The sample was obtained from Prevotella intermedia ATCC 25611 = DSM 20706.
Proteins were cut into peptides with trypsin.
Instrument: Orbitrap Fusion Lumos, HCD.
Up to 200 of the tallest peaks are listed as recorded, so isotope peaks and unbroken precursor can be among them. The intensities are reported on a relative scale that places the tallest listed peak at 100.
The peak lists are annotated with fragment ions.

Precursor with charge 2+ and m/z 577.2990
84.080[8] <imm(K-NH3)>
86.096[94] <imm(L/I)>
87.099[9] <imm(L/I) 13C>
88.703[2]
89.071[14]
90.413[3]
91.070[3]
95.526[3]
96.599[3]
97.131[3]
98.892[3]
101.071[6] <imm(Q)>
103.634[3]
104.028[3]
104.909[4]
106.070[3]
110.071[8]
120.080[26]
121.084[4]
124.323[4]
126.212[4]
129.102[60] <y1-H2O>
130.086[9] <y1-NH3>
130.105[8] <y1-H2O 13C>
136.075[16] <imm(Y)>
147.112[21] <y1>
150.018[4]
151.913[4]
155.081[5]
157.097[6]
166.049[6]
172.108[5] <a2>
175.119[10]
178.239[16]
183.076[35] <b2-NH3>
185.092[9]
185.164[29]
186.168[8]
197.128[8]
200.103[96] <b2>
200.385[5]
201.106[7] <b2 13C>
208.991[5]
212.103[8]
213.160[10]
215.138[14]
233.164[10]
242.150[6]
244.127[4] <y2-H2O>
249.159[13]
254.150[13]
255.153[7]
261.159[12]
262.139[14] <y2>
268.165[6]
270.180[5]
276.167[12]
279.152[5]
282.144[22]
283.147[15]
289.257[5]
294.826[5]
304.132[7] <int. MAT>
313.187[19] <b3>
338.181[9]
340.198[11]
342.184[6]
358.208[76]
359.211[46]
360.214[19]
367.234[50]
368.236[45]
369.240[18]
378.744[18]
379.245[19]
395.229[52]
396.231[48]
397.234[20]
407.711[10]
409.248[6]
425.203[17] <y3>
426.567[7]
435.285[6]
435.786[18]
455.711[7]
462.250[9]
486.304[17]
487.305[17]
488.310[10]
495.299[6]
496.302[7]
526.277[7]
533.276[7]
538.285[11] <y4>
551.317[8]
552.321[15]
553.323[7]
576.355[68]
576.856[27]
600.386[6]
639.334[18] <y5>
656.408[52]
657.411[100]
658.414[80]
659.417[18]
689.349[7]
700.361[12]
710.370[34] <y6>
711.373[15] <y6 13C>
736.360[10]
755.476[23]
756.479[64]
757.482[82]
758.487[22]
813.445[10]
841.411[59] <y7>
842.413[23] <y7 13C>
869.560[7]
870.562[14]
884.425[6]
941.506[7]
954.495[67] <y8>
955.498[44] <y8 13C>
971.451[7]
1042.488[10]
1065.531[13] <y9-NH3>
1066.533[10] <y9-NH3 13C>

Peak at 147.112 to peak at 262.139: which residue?
They sit 115.027 apart, and that matches aspartate (D) (residue mass 115.027).

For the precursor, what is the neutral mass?
Neutral mass: 1152.583 Da; formula: (m/z − 1.00728) × 2.

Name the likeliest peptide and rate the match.
AQLMATLYDK
Match probability: 99%

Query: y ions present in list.
y1, y2, y3, y4, y5, y6, y7 and y8.

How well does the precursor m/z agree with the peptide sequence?
The calculated value is m/z 577.2997, and the resulting error is -1.3 ppm.

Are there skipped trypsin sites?
The peptide contains none.

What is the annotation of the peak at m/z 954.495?
Ion y8 is the peak at m/z 954.495: the last 8 residues (LMATLYDK), charge 1+.